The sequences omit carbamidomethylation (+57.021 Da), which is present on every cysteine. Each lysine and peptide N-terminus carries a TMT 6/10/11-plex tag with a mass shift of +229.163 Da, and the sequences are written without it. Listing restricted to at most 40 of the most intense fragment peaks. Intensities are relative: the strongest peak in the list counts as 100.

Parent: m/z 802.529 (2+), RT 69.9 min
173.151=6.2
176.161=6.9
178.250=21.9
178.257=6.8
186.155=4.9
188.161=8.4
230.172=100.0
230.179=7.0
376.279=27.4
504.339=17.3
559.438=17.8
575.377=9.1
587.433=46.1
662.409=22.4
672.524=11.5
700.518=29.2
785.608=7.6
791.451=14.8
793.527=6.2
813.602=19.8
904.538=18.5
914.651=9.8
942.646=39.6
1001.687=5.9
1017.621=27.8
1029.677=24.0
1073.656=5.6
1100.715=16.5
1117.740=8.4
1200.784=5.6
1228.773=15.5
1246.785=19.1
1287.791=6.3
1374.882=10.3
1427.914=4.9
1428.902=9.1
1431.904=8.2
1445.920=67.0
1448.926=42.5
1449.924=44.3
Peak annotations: 376.279: y1 +K, 504.339: y2 +Q, 575.377: y3 +A, 662.409: y4 +S, 791.451: y5 +E, 904.538: y6 +L, 1017.621: y7 +L, 587.433: b1 +K, 700.518: b2 +L, 813.602: b3 +L, 942.646: b4 +E, 1029.677: b5 +S, 1100.715: b6 +A, 1228.773: b7 +Q, 559.438: a1, 672.524: a2, 785.608: a3, 914.651: a4, 1001.687: a5, 1200.784: a7, 793.527: precursor-H2O++, 230.172: intact tag
Interpretation: KLLESAQK
How sure: 99%
Could also be: -
PTMs: only the fixed ones | Chemical formula: C64[13C]12H133N14[15N]3O19 | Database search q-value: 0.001 | Species: Desulfitobacterium hafniense | Neutral mass: 1603.043 Da | Residues whose order the peaks leave open: none

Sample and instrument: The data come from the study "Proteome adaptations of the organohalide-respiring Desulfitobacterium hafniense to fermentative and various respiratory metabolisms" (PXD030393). The sample originates from Desulfitobacterium hafniense DCB-2. Recorded for this sample: strain: DCB-2; material: cells; extract: OFF-Gel peptide fraction; fraction: 11. The digesting enzyme was trypsin. Acquisition details: instrument Orbitrap Fusion Lumos, fragmentation HCD.